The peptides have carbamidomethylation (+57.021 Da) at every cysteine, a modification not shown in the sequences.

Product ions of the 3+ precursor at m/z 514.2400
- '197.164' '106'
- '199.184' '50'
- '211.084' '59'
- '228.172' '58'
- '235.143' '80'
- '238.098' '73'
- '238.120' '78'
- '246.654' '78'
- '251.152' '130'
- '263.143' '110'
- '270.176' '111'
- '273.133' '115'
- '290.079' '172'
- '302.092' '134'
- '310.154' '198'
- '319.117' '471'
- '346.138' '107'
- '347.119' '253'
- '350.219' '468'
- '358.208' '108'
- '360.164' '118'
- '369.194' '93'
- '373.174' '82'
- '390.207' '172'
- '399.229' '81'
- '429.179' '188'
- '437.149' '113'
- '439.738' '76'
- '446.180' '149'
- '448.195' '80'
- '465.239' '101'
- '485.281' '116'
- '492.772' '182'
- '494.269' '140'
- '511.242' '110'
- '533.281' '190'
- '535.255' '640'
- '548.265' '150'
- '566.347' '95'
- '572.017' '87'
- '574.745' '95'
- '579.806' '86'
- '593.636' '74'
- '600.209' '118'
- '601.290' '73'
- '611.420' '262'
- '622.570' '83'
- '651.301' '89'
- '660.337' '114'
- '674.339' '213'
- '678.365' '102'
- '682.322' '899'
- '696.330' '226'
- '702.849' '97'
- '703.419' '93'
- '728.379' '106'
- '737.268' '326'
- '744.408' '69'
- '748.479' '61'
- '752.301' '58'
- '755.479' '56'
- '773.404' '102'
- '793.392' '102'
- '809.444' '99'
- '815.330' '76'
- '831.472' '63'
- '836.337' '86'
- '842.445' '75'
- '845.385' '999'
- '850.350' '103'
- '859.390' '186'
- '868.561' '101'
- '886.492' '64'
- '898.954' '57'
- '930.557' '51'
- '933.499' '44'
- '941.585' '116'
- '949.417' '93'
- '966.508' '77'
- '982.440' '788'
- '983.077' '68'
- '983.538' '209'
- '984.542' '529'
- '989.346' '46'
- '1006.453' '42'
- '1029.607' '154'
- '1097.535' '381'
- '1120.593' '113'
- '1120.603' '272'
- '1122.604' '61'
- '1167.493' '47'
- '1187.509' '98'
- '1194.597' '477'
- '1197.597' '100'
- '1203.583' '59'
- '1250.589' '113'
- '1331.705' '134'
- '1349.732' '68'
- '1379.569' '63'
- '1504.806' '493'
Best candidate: CWVLHYFCEVK, probability 99%
Elemental formula: C72H101N17O17S2
Theoretical neutral mass: 1539.7003 Da
Precursor mass error: -1.4 ppm
Protein: Importin-7 (Ipo7, Q9EPL8)
Position in protein: 477-487
Protein's organism: Mus musculus
Order taken from the database: C1-W2, C8-K11
Peak labels:
| m/z | ion |
|---|---|
| 535.255 | y4 |
| 682.322 | y5 |
| 845.385 | y6 |
| 982.440 | y7 |
| 548.265 | y8++ |
| 1194.597 | y9 |
| 347.119 | b2 |
| 446.180 | b3 |
| 696.330 | b5 |
| 859.390 | b6 |
| 1006.453 | b7 |
| 228.172 | y2-H2O |
| 574.745 | b8-H2O++ |
| 319.117 | a2 |
| 350.219 | int. VLH |
| 437.149 | int. FCE |
| 448.195 | int. HYF |
| 600.209 | int. YFCE |

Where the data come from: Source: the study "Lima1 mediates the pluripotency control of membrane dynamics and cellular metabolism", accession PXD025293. Source organism: Mus musculus. Sample details: treatment: proximity-dependent biotinylation of Lima1 interactors; extract: anti-biotin antibody enrichment of biotinylated peptides. The digest was prepared with trypsin. The instrument used was timsTOF Pro. Where isotope peaks gave a fragment's charge, it was converted to its singly charged m/z.